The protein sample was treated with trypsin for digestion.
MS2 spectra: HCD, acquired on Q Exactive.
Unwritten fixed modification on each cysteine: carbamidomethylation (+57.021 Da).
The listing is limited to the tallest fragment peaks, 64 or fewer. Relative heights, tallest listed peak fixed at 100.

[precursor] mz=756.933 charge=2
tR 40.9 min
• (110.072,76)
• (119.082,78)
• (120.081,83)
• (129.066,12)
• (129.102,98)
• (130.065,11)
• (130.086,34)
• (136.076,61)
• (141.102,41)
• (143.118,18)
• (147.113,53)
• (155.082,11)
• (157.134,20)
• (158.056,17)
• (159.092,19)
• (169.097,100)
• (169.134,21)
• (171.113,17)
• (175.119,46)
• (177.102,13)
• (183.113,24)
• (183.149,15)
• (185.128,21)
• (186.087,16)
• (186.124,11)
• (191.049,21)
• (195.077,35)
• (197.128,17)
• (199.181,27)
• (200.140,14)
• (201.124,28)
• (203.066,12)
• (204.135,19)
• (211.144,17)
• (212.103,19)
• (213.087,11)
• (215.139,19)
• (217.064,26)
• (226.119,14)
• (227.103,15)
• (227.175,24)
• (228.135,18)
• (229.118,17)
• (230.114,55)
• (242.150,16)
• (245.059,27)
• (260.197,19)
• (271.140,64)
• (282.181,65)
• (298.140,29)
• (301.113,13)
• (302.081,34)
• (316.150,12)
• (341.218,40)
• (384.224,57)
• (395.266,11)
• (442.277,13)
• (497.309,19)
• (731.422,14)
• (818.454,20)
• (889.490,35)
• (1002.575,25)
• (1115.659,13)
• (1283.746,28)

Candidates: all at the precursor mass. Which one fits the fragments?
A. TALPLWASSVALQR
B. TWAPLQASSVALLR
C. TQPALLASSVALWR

TQPALLASSVALWR, labeled C. Counting the matched b and y ions gives 1 for A, 1 for B and 8 for C.

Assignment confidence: almost certain
Assigned peaks:
m/z 159.092: immonium W
m/z 175.119: y1
m/z 212.103: b2-H2O
m/z 213.087: b2-NH3
m/z 230.114: b2
m/z 731.422: y6
m/z 818.454: y7
m/z 889.490: y8
m/z 1002.575: y9
m/z 1115.659: y10
m/z 1283.746: y12